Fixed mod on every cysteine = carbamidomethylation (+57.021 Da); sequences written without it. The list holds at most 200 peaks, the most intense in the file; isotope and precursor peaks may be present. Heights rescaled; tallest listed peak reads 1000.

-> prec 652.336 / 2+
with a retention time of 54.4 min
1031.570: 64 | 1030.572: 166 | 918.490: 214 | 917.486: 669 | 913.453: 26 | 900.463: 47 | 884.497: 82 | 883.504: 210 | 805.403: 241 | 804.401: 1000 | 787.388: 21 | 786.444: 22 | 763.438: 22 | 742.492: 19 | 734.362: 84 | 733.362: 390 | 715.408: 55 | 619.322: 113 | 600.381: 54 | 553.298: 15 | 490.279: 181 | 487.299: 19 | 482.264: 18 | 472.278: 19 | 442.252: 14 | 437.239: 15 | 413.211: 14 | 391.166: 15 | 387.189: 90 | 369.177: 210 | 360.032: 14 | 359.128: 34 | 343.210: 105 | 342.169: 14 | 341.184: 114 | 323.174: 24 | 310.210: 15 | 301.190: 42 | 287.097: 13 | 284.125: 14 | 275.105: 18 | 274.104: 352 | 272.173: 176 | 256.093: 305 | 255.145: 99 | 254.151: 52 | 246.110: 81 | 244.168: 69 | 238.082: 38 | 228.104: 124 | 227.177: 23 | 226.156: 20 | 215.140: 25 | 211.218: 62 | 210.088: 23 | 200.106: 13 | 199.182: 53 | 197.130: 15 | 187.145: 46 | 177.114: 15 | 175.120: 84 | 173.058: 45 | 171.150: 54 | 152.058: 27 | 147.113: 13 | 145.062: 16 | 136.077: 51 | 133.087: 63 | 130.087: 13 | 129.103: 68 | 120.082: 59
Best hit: DGTLLANEFAPR, probability 99%
Modified residues: none | Formula: C57H90N16O19 | Monoisotopic mass: 1302.6568 Da | Explained intensity: 76% | Cleavages seen: 10 of 11 | Protein match: N5-carboxyaminoimidazole ribonucleotide synthase (purK, Q57BD6) | Location: 264-275 | Order not fixed by the main ion series: D1-G2
Assignments: imm(F) at 120.08 | a2 at 145.06 | b2 at 173.06 | y1 at 175.12 | internal-TL-CO at 187.15 | internal-TL-H2O at 197.13 | internal-LL-CO at 199.18 | internal-TL at 215.14 | internal-LL at 227.18 | a3 at 246.11 | y2-NH3 at 255.15 | b3-H2O at 256.09 | y2 at 272.17 | b3 at 274.10 | b3 iso1 at 275.11 | y3 at 343.21 | b4-H2O at 369.18 | b4 at 387.19 | b5-H2O at 482.26 | y4 at 490.28 | b6-H2O at 553.30 | y5 at 619.32 | y6 at 733.36 | y6 iso1 at 734.36 | y7 at 804.40 | y7 iso1 at 805.40 | y8-NH3 at 900.46 | y8 at 917.49 | y8 iso1 at 918.49 | y9 at 1030.57 | y9 iso1 at 1031.57

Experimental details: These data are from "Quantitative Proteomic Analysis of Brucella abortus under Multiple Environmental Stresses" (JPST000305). Sample organism: Brucella abortus. The sample: strain: 104-M; material: cells. enzyme=trypsin. Tandem mass spectra were obtained on Q Exactive.